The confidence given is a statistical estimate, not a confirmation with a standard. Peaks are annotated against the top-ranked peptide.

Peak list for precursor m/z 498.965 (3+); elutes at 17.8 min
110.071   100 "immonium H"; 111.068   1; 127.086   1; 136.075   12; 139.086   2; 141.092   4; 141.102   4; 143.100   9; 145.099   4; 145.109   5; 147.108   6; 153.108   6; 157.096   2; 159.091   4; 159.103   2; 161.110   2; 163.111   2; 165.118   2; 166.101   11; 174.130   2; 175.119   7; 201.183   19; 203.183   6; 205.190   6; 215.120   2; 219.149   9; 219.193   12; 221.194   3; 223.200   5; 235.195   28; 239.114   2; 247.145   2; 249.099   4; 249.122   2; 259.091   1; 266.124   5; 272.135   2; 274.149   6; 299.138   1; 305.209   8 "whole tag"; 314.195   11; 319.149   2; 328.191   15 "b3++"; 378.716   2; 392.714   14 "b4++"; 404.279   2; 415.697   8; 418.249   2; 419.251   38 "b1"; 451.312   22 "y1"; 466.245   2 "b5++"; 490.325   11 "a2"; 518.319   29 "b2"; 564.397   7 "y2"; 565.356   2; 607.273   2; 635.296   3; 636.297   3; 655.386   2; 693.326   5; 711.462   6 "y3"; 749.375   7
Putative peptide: [iTRAQ8plex]-NVHEFLK[iTRAQ8plex]
Estimated confidence: 0.99
Elemental formula: C55[13C]14H111N17[15N]2O17; Calculated monoisotopic mass: 1493.8816 Da; Matched intensity: 50%; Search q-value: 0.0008; From protein: Carnitine O-palmitoyltransferase 2, mitochondrial (A0A192ABE1); Precursor neutral mass: 1493.873 Da; Residues whose order the peaks leave open: none

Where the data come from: The proteins had been digested by trypsin. The spectra were recorded on Q Exactive.